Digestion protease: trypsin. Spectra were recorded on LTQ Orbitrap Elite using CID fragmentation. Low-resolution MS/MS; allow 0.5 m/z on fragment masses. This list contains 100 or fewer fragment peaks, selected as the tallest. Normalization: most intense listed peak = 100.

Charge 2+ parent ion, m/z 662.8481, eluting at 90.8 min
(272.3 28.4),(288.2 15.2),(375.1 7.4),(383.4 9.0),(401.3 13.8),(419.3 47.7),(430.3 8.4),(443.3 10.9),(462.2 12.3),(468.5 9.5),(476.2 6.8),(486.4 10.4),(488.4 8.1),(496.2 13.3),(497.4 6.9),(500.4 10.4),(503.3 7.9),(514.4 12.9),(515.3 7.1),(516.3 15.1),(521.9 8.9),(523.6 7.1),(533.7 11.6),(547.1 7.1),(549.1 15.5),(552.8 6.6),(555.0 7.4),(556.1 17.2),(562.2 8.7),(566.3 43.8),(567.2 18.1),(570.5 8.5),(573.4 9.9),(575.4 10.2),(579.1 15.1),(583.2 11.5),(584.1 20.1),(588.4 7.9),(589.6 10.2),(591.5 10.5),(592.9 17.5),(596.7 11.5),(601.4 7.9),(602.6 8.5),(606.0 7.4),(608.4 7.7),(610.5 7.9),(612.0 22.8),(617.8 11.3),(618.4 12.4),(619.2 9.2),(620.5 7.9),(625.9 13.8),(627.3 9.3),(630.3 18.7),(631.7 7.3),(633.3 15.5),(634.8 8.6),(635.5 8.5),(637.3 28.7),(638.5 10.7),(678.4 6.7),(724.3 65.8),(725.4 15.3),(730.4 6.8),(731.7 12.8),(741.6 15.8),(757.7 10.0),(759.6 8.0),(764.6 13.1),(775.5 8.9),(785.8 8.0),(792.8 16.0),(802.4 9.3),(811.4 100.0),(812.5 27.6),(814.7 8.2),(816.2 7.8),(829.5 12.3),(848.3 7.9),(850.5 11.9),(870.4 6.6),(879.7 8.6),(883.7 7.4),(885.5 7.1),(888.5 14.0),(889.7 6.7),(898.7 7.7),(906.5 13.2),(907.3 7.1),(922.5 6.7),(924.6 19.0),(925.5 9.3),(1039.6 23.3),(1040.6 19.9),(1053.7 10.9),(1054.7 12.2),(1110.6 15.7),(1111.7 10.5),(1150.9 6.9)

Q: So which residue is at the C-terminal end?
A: The residue is arginine (R).

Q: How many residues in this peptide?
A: Residues: 12.

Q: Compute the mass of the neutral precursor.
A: Applying (m/z − 1.00728) × 2 yields 1323.682 Da.

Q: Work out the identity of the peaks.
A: 272.3 = y2, 419.3 = y3, 566.3 = y4, 637.3 = y5, 724.3 = y6, 811.4 = y7, 924.6 = y8, 1039.6 = y9, 1110.6 = y10, 514.4 = b5, 601.4 = b6, 759.6 = b8, 906.5 = b9, 1053.7 = b10, 496.2 = b5-H2O, 888.5 = b9-H2O, 486.4 = a5, 401.3 = b4 or y3-H2O, 567.2 = y4 13C, 725.4 = y6 13C, 812.5 = y7 13C, 907.3 = b9 13C, 925.5 = y8 13C, 1111.7 = y10 13C

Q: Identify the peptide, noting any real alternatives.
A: LTADLSSAFFPR
Probability: 0.99

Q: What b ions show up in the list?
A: b5, b6, b8, b9 and b10.